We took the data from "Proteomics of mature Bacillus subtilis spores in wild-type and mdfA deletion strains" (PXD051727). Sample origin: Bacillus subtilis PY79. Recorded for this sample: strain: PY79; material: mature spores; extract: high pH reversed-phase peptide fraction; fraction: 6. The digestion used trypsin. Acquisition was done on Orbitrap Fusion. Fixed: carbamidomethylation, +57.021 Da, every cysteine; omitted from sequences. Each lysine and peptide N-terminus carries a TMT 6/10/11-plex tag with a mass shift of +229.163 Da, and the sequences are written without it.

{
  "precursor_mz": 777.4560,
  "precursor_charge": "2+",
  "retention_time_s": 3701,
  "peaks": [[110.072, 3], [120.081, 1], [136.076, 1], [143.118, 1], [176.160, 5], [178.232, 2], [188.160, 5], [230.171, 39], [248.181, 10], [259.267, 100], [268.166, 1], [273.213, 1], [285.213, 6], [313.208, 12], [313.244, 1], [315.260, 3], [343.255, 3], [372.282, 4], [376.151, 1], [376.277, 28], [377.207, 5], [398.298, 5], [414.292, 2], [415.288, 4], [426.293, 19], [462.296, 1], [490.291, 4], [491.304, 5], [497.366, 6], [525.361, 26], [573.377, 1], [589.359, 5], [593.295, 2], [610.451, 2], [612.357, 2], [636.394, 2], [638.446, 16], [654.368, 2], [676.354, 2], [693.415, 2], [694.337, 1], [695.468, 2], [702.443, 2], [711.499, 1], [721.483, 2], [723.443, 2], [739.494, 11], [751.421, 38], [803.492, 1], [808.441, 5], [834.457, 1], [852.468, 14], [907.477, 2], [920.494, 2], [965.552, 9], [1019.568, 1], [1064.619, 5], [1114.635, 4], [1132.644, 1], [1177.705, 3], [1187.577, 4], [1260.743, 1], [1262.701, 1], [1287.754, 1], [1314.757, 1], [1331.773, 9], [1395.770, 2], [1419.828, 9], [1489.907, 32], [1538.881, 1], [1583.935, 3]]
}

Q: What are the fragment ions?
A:
| m/z | ion |
|---|---|
| 136.08 | Y immonium |
| 230.17 | whole tag |
| 376.15 | internal-PYD |
| 376.28 | y1 |
| 377.21 | b1 |
| 426.29 | b2-CH4SO |
| 462.30 | a2 |
| 490.29 | b2 |
| 491.30 | y2 |
| 525.36 | b3-CH4SO |
| 589.36 | b3 |
| 638.45 | b4-CH4SO |
| 654.37 | y3 |
| 702.44 | b4 |
| 739.49 | b5-CH4SO |
| 751.42 | y4 |
| 803.49 | b5 |
| 834.46 | y5-H2O |
| 852.47 | y5 |
| 965.55 | y6 |
| 1064.62 | y7 |
| 1114.64 | b8-CH4SO |
| 1177.71 | y8 |

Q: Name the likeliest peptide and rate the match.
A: {"M[Oxidation]LVITPYDK": 0.99}

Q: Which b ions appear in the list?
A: b1, b2, b3, b4 and b5.

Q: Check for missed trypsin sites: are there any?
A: None present.